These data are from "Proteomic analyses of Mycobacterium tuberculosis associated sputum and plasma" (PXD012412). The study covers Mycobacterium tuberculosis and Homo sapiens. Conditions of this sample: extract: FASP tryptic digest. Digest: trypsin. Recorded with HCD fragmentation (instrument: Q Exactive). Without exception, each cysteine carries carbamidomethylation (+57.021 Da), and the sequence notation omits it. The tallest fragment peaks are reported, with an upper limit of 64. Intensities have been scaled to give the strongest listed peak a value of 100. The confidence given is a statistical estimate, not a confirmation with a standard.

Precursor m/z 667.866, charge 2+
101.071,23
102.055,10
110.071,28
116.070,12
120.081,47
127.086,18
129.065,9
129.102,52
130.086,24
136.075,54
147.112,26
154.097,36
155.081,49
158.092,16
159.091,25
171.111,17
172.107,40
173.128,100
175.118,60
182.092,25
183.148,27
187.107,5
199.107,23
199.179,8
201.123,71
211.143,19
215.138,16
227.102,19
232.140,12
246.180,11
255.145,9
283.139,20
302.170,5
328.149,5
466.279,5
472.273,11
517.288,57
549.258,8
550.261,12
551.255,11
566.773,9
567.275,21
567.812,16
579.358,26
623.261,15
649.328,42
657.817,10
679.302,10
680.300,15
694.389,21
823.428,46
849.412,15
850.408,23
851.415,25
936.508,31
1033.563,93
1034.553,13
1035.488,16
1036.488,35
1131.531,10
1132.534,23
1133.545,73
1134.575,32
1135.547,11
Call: SITPLEDLYKR - 0.99
Calculated mass: 1333.7242 Da; Intensity explained: 37%; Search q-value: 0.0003; Taxon: Homo sapiens; Neutral mass: 1333.717 Da; Peptide ends: one end was not made by the enzyme
Identified fragments: immonium E 102.055, immonium Y 136.075, y1-NH3 158.092, a2 173.128, y1 175.118, b2 201.123, b3 302.170, y3 466.279, y8^2 517.288, y9^2 567.812, y4 579.358, y5 694.389, y6 823.428, y7 936.508, y8 1033.563